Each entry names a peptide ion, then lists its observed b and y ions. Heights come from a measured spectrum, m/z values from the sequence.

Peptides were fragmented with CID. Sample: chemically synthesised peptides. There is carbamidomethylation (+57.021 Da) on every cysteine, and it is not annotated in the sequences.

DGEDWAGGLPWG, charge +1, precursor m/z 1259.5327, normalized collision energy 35
359.171 1 y3
417.125 1 b4
472.255 1 y4
529.277 1 y5
586.298 2 y6
603.205 1 b5
657.336 2 y7
674.242 1 b6
731.263 1 b7
788.285 3 b8
843.415 3 y8
901.369 100 b9
958.442 1 y9
998.421 2 b10
1087.484 1 y10
1144.506 1 y11
1184.501 27 b11

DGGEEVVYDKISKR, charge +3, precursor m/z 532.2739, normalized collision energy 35
152.111 1 y2^2
173.056 6 b2
175.119 3 y1
195.627 1 y3^2
230.077 7 b3
252.169 1 y4^2
303.214 1 y2
359.120 8 b4
373.730 8 y6^2
390.246 8 y3
488.162 10 b5
503.330 6 y4
587.231 5 b6
603.288 1 b11^2
618.851 100 y10^2
631.425 4 y5
646.804 1 b12^2
683.372 34 y11^2
686.299 4 b7
710.851 1 b13^2
711.883 77 y12^2
740.394 11 y13^2
746.452 4 y6
849.362 1 b8
909.515 2 y7
964.389 1 b9
1008.584 1 y8
1092.484 1 b10
1107.652 1 y9
1205.568 1 b11
1236.695 1 y10
1292.600 1 b12

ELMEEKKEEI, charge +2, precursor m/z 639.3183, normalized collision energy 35
243.134 23 b2
261.145 16 y2
374.174 4 b3
388.213 2 y6^2
390.187 11 y3
444.728 1 b7^2
452.735 13 y7^2
503.217 4 b4
509.250 11 b8^2
518.255 100 y8^2
518.282 100 y4
573.771 83 b9^2
574.797 45 y9^2
632.260 1 b5
646.377 19 y5
760.355 2 b6
775.420 24 y6
888.450 10 b7
904.462 34 y7
1017.492 15 b8
1035.503 19 y8
1146.535 2 b9
1148.587 1 y9

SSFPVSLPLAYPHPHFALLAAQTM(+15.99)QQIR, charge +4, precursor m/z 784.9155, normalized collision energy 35
288.203 3 y2
322.140 2 b3
346.181 1 y5^2
396.705 4 y6^2
416.262 4 y3
419.193 1 b4
460.735 2 y7^2
496.253 4 y8^2
518.261 2 b5
531.772 1 y9^2
544.284 10 b15^3
544.320 10 y4
548.628 1 y14^3
588.314 1 y10^2
593.307 1 b16^3
605.293 2 b6
616.986 1 b17^3
626.665 1 y16^3
644.856 1 y11^2
654.681 2 b18^3
659.016 2 y17^3
691.356 12 y5
692.375 5 b19^3
716.054 4 b20^3
718.377 7 b7
737.049 37 y19^3
739.733 3 b21^3
747.393 2 b14^2
753.909 2 y13^2
774.744 1 y20^3
792.403 8 y6
807.095 9 y21^3
815.922 3 b15^2
816.102 3 b23^3
822.438 1 y14^2
865.114 3 b24^3
870.964 1 y15^2
873.800 7 y23^3
906.823 3 y24^3
920.462 8 y7
924.975 2 b17^2
928.514 1 b9
939.174 34 y25^3
939.494 100 y16^2
991.499 7 y8
999.551 2 b10
1017.208 1 y27^3
1062.536 6 y9
1069.552 1 y18^2
1073.578 5 b20^2
1105.070 2 y19^2
1109.096 6 b21^2
1161.612 1 y20^2
1173.126 6 b22^2
1175.620 1 y10
1223.650 1 b23^2
1266.681 1 y22^2
1288.704 1 y11
1310.197 1 y23^2
1359.731 1 y24^2
1359.741 1 y12
1396.726 1 b13